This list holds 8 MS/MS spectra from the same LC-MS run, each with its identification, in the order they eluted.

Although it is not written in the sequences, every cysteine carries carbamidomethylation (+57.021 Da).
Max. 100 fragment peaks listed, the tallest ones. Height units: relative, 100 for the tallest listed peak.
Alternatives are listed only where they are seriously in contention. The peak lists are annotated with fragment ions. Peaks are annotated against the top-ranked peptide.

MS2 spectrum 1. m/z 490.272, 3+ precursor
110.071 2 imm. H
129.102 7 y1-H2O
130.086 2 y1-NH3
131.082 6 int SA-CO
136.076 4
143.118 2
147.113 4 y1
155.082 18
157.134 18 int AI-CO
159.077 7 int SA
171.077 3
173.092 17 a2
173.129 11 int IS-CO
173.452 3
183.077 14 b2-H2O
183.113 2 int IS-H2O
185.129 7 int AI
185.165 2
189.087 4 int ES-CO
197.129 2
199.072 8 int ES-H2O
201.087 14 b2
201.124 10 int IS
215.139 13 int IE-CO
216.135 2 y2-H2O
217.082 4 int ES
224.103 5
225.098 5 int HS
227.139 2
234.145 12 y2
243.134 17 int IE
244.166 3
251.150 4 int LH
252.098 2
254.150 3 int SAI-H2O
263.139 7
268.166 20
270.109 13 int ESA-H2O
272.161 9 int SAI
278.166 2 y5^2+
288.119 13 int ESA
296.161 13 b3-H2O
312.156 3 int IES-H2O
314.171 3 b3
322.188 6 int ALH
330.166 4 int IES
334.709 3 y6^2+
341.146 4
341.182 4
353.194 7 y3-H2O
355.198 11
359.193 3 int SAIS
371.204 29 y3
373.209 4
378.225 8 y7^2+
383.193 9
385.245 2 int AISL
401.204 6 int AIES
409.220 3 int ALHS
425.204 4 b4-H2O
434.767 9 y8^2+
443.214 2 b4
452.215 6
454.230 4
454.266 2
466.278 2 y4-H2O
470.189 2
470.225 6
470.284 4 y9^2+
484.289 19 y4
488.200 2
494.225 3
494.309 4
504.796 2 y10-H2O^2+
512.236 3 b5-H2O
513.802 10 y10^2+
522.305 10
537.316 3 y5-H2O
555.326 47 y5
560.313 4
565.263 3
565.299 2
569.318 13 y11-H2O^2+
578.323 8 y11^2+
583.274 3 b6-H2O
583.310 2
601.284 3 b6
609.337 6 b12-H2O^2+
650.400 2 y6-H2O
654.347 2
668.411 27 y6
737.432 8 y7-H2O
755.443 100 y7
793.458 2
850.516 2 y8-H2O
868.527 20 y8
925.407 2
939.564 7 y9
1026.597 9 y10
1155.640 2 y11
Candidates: {"EAIESAISLALHSK": "99%"}
Modifications: none | Bond coverage: 12 of 13 | Species: Sulfurospirillum multivorans | Neutral mass: 1467.794 Da

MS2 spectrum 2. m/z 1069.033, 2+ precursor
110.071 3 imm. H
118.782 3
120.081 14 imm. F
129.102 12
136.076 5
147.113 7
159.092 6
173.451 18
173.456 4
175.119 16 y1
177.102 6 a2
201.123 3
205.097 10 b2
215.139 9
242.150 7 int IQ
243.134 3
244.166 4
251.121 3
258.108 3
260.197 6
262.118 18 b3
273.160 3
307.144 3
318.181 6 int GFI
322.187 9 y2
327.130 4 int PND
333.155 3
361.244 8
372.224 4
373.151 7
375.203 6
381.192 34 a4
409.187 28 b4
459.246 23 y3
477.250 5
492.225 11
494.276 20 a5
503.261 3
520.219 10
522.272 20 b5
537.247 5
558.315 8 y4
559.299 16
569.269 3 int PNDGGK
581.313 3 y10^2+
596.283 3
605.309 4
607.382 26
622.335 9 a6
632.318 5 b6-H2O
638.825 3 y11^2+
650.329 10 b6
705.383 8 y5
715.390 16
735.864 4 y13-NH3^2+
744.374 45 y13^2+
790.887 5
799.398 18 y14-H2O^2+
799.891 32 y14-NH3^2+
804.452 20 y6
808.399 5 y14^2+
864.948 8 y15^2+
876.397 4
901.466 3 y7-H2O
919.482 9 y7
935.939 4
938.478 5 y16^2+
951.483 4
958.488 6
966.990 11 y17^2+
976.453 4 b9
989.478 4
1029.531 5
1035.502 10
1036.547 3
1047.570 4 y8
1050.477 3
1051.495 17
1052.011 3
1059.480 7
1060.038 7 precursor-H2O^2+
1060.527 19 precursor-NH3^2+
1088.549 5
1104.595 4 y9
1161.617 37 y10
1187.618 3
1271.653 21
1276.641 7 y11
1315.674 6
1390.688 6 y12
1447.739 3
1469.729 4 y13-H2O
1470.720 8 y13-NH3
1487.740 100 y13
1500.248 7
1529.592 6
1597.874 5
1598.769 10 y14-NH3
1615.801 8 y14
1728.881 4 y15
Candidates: {"GFGFIQPNDGGKDVFVHFR": "99%"}
Modifications: none | Bond coverage: 17 of 18 | Species: Sulfurospirillum multivorans | Neutral mass: 2136.051 Da

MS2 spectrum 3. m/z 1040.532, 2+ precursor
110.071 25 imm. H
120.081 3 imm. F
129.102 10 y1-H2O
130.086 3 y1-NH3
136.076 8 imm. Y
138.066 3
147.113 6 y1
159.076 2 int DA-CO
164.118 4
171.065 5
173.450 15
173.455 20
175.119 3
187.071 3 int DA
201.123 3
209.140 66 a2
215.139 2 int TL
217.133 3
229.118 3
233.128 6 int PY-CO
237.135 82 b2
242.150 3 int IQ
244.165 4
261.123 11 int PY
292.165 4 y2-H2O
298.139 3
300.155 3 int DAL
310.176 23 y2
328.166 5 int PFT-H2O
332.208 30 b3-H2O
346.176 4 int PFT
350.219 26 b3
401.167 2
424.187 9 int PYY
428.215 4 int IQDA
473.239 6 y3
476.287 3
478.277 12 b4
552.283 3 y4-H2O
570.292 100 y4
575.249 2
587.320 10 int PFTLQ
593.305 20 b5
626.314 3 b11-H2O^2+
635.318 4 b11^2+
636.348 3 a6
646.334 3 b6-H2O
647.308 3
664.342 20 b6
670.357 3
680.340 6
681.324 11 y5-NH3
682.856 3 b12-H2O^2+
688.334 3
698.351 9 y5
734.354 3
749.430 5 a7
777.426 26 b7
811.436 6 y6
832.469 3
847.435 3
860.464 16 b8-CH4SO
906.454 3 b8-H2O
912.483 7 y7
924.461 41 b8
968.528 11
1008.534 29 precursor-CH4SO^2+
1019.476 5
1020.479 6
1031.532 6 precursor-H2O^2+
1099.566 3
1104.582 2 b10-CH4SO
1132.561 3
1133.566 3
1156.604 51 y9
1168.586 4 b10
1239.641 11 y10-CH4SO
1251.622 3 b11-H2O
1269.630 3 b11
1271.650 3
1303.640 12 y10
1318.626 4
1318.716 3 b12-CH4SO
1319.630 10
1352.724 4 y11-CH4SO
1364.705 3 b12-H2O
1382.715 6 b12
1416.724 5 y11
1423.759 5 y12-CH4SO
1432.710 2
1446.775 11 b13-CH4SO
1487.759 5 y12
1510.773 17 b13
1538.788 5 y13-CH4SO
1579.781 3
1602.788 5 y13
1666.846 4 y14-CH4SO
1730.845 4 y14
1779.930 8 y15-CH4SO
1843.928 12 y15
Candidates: {"HVIQDALM(+15.99)PFTLQPYYK": "99%"}
Modifications: oxidation on M8 | Bond coverage: 14 of 16 | Species: Sulfurospirillum multivorans | Neutral mass: 2079.049 Da

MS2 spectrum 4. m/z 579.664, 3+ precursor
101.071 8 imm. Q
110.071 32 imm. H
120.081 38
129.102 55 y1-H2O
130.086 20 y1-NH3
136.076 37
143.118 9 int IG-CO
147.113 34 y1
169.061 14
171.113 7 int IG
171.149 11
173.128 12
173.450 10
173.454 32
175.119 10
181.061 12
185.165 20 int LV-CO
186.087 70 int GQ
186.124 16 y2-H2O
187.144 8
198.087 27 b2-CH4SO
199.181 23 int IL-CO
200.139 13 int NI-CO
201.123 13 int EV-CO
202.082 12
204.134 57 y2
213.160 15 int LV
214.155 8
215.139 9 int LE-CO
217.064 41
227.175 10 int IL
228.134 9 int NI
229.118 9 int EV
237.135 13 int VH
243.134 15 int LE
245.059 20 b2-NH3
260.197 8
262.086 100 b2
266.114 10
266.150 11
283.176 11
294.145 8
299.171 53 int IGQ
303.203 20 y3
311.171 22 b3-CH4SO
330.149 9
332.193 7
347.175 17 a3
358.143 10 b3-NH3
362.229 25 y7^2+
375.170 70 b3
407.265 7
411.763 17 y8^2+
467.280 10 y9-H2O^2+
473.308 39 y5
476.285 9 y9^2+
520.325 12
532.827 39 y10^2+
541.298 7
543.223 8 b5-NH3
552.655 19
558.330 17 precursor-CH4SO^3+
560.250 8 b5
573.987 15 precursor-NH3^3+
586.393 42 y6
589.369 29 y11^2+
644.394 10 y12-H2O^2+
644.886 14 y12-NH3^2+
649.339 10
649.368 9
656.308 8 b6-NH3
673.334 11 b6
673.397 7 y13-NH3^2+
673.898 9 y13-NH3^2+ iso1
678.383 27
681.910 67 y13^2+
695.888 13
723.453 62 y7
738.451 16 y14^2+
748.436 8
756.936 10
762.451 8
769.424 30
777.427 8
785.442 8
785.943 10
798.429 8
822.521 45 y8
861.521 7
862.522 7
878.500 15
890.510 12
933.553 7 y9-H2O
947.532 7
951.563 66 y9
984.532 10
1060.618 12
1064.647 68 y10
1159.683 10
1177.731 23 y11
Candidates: {"M(+15.99)NIGQILEVHLGLVGK": "99%"}
Modifications: oxidation on M1 | Bond coverage: 12 of 15 | Species: Sulfurospirillum multivorans | Neutral mass: 1735.970 Da

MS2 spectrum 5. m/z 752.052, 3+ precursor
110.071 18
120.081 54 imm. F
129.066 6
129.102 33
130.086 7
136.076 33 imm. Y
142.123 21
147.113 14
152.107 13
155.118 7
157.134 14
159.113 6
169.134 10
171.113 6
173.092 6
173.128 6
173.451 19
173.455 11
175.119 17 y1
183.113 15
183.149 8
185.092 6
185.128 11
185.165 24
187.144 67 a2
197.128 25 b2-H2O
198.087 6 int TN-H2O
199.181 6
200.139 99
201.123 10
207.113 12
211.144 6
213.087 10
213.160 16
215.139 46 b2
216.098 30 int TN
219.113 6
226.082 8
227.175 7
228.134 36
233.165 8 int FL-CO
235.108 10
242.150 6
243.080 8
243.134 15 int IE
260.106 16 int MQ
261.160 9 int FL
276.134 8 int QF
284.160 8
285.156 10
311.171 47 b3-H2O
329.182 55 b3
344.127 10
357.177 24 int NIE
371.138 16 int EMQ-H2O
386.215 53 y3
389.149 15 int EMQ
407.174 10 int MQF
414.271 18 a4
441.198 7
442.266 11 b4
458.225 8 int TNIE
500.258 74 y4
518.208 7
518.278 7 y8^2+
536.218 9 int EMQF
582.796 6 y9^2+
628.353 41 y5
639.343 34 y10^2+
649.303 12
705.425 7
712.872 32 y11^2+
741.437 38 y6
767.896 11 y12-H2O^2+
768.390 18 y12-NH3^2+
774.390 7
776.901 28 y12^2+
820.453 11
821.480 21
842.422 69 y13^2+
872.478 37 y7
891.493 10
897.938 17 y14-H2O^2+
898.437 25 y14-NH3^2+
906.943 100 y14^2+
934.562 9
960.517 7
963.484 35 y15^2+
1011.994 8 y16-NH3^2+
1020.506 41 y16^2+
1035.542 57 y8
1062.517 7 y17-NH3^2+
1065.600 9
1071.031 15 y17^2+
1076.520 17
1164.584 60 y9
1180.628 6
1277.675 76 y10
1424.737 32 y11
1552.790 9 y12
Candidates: {"LTNIEMQFLEYMLKNPNR": "99%"}
Modifications: none | Bond coverage: 16 of 17 | Species: Sulfurospirillum multivorans | Neutral mass: 2253.134 Da
Likely also present: NLPDMIFVIDTVK [z=2] - y1 at 147.113, b2 at 228.134, y7 at 821.480, y8 at 934.562, y9 at 1065.600, y10 at 1180.628

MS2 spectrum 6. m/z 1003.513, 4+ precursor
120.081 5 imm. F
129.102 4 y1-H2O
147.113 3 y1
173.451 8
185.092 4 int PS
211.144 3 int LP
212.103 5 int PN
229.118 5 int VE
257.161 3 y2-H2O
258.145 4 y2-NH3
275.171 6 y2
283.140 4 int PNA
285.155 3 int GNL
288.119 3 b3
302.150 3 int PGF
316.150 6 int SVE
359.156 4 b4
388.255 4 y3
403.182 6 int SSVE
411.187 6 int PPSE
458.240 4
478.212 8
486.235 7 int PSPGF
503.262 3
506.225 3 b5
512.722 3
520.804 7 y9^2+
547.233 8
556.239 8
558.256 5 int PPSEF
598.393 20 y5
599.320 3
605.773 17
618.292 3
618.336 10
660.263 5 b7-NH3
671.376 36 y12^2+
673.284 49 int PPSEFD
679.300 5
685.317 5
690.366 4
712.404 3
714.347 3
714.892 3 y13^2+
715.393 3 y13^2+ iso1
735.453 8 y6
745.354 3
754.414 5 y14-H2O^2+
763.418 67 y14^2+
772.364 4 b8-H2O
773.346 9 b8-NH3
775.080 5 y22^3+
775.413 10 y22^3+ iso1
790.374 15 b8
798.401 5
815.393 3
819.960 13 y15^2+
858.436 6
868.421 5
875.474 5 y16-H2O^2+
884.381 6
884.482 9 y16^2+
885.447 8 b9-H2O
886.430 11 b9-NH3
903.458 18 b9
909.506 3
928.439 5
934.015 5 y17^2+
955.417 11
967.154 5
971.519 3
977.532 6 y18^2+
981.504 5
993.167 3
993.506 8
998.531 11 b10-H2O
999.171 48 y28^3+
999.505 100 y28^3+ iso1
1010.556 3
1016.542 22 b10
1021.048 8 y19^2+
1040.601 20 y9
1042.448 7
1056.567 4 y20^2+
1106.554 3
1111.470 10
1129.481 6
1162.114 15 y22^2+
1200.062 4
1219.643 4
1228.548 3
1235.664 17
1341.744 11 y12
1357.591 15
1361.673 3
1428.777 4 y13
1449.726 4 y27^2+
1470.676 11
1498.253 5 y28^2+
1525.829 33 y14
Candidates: {"ATDAFGNLLLPPSEFDPNASSVEIPSPGFPAHHPLIQK": "99%"}
Modifications: none | Bond coverage: 23 of 37 | Species: Sulfurospirillum multivorans | Neutral mass: 4010.023 Da
Likely also present: MIKESFEGALLLNTDLPQTTLAAGYVSK [z=3] - y9 at 909.506, y10 at 1010.556, b10 at 1106.554, b11 at 1219.643, y12 at 1235.664

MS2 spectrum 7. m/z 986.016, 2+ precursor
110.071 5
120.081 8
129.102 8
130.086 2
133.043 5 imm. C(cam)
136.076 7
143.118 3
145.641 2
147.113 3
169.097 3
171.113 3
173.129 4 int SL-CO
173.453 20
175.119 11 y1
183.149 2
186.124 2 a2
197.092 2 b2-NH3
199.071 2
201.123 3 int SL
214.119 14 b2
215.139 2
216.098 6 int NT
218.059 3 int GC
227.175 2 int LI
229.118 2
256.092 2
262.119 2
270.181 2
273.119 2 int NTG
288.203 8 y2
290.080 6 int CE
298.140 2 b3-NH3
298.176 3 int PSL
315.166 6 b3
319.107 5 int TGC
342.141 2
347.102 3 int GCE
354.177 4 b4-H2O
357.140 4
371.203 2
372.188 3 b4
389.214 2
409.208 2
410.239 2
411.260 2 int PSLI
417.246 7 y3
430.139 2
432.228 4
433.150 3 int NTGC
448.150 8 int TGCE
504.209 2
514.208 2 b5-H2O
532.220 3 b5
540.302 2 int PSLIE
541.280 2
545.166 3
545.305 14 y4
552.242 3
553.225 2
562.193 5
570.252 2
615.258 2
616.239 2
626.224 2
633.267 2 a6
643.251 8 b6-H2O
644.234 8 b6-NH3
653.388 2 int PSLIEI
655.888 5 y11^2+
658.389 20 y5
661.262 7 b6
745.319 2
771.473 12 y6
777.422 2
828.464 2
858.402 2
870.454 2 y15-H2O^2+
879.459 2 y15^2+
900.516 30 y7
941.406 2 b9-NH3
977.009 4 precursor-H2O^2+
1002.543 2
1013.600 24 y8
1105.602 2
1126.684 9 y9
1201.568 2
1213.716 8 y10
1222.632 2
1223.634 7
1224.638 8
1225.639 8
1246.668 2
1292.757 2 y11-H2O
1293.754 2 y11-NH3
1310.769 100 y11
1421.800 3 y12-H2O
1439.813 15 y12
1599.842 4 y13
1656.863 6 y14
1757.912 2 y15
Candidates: {"VNTGCEPSLIEIIQEIR": "99%"}
Modifications: only the fixed ones | Bond coverage: 15 of 16 | Species: Sulfurospirillum multivorans | Neutral mass: 1970.017 Da

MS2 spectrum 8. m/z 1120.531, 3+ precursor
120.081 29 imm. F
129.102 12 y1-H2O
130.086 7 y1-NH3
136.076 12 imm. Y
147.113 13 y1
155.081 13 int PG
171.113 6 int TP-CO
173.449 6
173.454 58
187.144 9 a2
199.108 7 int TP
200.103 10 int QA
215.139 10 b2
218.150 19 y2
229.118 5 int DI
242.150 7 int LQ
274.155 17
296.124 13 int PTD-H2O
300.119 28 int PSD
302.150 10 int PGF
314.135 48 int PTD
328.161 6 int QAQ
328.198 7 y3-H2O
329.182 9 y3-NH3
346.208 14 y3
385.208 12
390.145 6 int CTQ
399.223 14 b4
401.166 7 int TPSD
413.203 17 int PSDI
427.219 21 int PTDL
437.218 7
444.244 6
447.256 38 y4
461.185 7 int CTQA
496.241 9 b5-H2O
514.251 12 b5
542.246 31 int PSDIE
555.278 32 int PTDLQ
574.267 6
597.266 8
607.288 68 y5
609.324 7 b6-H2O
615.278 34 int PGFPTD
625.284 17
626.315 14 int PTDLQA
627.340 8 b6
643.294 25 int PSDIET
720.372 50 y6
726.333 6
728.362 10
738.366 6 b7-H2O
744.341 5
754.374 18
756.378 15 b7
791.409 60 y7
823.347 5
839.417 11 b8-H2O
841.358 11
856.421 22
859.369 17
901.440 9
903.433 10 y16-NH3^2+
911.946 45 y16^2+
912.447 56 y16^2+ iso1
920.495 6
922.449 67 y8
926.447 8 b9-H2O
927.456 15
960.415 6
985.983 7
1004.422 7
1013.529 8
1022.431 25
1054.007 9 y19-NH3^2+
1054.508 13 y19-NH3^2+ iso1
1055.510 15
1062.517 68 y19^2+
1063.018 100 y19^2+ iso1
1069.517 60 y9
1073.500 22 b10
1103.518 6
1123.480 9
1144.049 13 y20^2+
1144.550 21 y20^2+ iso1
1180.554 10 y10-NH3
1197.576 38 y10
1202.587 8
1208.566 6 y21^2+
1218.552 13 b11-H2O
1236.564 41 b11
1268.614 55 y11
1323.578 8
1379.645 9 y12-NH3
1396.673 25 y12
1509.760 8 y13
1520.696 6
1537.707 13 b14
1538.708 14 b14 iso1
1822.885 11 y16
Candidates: {"ITPSDIETSEYPGFPTDLQAQFMALCTQAK": "99%"}
Modifications: only the fixed ones | Bond coverage: 22 of 29 | Species: Sulfurospirillum multivorans | Neutral mass: 3358.571 Da

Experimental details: The study covers Sulfurospirillum multivorans and Sulfurospirillum cavolei NBRC 109482. Proteomics of Sulfurospirillum multivorans and Sulfurospirillum cavolei to study fermentative hydrogen production. Cells were grown on pyruvate alone (fermentation) or pyruvate with fumarate as electron acceptor (respiration), and their proteomes were compared to identify the hydrogenase and enzymes involved in fermentation. Conditions of this sample: material: cells; extract: crude extract, short SDS gel cleanup. For digestion, trypsin was used. Instrument: Orbitrap Fusion (fragmentation by HCD).